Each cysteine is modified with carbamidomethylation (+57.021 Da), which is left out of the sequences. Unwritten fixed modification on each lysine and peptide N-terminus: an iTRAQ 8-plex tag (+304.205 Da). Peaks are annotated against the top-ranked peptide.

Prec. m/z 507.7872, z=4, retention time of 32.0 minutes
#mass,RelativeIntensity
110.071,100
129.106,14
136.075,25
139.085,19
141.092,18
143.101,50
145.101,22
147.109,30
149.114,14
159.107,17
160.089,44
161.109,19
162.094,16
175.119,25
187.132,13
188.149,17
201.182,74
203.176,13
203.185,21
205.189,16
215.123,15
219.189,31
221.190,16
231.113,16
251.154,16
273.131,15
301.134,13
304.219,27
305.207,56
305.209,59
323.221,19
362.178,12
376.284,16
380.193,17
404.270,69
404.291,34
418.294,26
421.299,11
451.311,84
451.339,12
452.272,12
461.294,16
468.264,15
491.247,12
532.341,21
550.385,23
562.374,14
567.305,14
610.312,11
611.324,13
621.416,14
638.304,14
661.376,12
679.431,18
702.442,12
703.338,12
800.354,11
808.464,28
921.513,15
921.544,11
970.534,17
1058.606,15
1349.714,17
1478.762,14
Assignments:
m/z 110.071: H immonium
m/z 136.075: Y immonium
m/z 376.284: a1
m/z 380.193: int(ELH)
m/z 451.311: y1
m/z 532.341: b2
m/z 550.385: y2
m/z 611.324: b7(2+)
m/z 679.431: y3
m/z 808.464: b4
m/z 921.544: b5
m/z 970.534: y5
m/z 1058.606: b6
m/z 1349.714: b8
m/z 1478.762: b9
Interpretation: VQFELHYQEVK, almost certain
Mods: only the fixed ones; Chemical formula: C80[13C]14H146N22[15N]2O25; Calculated mass: 2027.1301 Da; Precursor mass error: -5.1 ppm; Explained intensity: 28%; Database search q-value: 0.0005; Source protein: Inter-alpha-trypsin inhibitor heavy chain H2 (Itih2, Q61703); Position in protein: 177-187

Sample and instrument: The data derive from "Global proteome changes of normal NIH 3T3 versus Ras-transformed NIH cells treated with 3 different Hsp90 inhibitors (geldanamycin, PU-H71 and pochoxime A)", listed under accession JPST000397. Sampled organism(s): Mus musculus. The sample: material: cultured fibroblast cells; time: 24 h treatment; medium: DMEM with 10% fetal bovine serum; mixed in run: normal NIH-3T3 and Ras-transformed NIH-3T3 cells treated with vehicle (DMSO), geldanamycin, PU-H71 or pochoxime A. Proteolytic enzyme: trypsin. Spectra from TripleTOF 5600.